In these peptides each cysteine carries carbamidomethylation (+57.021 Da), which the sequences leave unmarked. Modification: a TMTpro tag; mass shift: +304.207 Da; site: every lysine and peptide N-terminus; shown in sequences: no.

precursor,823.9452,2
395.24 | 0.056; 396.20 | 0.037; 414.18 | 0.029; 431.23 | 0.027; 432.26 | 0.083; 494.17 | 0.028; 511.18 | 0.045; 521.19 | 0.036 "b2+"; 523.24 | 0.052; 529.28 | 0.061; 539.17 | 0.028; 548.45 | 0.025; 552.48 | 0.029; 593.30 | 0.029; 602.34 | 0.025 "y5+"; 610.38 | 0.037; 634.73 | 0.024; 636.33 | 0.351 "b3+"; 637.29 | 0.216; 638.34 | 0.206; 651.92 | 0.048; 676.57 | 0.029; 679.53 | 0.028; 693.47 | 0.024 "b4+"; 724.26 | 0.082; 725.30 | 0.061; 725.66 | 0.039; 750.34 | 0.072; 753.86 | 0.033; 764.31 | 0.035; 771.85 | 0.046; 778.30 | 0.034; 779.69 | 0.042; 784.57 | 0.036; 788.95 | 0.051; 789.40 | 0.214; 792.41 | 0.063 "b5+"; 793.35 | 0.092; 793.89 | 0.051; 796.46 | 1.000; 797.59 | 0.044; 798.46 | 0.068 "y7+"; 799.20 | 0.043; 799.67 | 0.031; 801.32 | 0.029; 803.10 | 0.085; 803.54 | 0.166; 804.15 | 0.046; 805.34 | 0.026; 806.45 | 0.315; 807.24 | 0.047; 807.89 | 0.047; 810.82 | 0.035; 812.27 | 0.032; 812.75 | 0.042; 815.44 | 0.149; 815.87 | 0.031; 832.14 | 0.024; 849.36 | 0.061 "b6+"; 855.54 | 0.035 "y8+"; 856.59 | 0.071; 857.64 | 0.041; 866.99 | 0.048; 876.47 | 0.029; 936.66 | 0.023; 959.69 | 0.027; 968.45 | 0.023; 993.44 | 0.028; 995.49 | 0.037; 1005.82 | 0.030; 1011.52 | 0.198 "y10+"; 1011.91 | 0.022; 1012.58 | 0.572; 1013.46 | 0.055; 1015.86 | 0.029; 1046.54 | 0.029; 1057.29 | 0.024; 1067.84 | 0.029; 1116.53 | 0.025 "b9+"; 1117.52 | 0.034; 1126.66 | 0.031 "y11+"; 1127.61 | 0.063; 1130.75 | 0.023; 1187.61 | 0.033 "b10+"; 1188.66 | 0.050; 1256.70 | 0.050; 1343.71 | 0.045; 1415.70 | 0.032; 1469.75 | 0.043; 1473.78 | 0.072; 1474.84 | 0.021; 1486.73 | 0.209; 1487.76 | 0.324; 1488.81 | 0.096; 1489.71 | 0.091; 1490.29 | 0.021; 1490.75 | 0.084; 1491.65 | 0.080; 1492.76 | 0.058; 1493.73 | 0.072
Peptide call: SEDGVGPVAAWVR
Probability: 90%
Modifications: only the fixed ones; Monoisotopic mass: 1645.8749 Da; Precursor mass error: +0.6 ppm; Explained intensity: 12%; Organism: Streptomyces formicae; Measured neutral mass: 1645.876 Da; Residues the ladder does not order: S1-E2, P7-V8, W11-R13

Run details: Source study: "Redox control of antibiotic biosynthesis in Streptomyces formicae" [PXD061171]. Sample species: Streptomyces formicae. Conditions of this sample: material: whole-cell biomass; medium: SFM agar; time: 5 days growth. Digestion protease: trypsin. Fragment spectra were generated by CID and measured on Orbitrap Eclipse. The fragment scans are low resolution (about ±0.5 m/z).